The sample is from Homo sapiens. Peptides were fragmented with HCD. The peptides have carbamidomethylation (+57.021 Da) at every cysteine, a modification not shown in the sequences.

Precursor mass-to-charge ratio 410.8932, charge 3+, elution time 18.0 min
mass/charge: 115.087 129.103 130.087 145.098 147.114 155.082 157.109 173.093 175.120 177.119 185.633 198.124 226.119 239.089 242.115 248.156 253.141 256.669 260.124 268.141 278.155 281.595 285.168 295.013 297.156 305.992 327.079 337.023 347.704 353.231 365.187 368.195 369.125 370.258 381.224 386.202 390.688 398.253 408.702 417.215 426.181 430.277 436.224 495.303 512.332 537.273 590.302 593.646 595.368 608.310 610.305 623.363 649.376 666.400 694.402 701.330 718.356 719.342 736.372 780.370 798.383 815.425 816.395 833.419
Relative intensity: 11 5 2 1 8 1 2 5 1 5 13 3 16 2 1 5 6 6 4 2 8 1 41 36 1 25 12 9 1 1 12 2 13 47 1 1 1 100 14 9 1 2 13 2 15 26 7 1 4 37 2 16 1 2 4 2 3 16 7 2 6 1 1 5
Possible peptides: {"RQIPQATASMK": "confident, 99%"}
Formula: C51H91N17O16S | Precursor mass error: +2.2 ppm | Source protein: D-3-phosphoglycerate dehydrogenase (PHGDH, O43175) | Location: 119-129 | Protein's organism: Homo sapiens | Observed mass: 1229.658 Da | Order not shown by the fragments: R1-Q2
Interpreted peaks: 129.103 (y1-H2O), 130.087 (y1-NH3), 145.098 (int AT-CO), 147.114 (y1), 155.082 (int AT-H2O), 173.093 (int AT), 198.124 (int PQ-CO), 226.119 (int PQ), 242.115 (int TAS-H2O), 248.156 (b4²⁺), 260.124 (int TAS), 268.141 (b2-NH3), 278.155 (y2), 285.168 (b2), 297.156 (int PQA), 347.704 (b6²⁺), 365.187 (y3), 370.258 (a3), 381.224 (b3-NH3), 398.253 (b3), 408.702 (y8-NH3²⁺), 417.215 (y8²⁺), 436.224 (y4), 495.303 (b4), 537.273 (y5), 590.302 (y6-H2O), 595.368 (a5), 608.310 (y6), 623.363 (b5), 694.402 (b6), 718.356 (y7-H2O), 719.342 (y7-NH3), 736.372 (y7), 816.395 (y8-NH3), 833.419 (y8)